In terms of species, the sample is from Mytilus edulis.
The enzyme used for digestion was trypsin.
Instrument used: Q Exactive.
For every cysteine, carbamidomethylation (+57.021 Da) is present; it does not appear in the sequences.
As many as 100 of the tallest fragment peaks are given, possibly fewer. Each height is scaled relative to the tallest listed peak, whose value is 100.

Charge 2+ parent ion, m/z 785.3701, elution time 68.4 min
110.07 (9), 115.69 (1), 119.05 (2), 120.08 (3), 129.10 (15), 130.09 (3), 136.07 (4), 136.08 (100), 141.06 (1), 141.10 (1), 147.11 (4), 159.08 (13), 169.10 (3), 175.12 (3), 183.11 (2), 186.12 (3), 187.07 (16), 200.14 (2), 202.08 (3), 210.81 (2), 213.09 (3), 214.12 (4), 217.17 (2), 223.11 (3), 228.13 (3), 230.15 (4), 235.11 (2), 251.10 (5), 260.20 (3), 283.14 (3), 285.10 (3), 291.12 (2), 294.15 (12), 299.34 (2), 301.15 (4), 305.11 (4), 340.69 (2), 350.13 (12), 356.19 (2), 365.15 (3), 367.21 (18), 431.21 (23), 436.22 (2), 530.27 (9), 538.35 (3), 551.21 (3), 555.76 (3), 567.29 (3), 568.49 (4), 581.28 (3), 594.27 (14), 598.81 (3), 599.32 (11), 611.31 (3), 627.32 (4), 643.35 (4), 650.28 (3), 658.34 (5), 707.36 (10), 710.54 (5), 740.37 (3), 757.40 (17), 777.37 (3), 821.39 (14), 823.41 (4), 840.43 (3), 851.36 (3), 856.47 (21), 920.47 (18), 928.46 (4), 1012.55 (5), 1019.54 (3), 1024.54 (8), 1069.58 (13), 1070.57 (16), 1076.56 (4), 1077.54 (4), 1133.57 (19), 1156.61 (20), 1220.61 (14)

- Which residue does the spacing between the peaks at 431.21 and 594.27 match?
  Observed difference: 163.06. Matching residue: tyrosine (Y). Residue mass: 163.06.

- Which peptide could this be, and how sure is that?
  DAYSGGVVNLYHM(ox)K, 0.99

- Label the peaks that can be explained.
  110.07 [immonium H], 129.10 [y1-H2O], 130.09 [y1-NH3], 136.08 [immonium Y], 147.11 [y1], 159.08 [a2], 186.12 [int VN-CO], 187.07 [b2], 200.14 [int NL-CO], 202.08 [int SGG], 214.12 [int VN], 223.11 [int YS-CO], 228.13 [int NL], 230.15 [y2-CH4SO], 235.11 [int AY], 251.10 [int YS], 285.10 [int HM(ox)], 294.15 [y2], 301.15 [int SGGV], 350.13 [b3], 365.15 [int YSGG], 367.21 [y3-CH4SO], 431.21 [y3], 530.27 [y9-NH3++], 551.21 [b6], 567.29 [y10++], 594.27 [y4], 650.28 [b7], 707.36 [y5], 757.40 [y6-CH4SO], 821.39 [y6], 856.47 [y7-CH4SO], 920.47 [y7], 1012.55 [y9-CH4SO], 1019.54 [y8], 1069.58 [y10-CH4SO], 1076.56 [y9], 1133.57 [y10], 1156.61 [y11-CH4SO], 1220.61 [y11]

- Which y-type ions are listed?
  y1, y2, y3, y4, y5, y6, y7, y8, y9, y10 and y11.

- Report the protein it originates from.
  Proteasome subunit beta (MEDL_25257, A0A8S3RX24), residues 235 to 248.

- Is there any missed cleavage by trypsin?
  No, none.

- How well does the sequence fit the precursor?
  Calc. m/z 785.3719, error -2.3 ppm.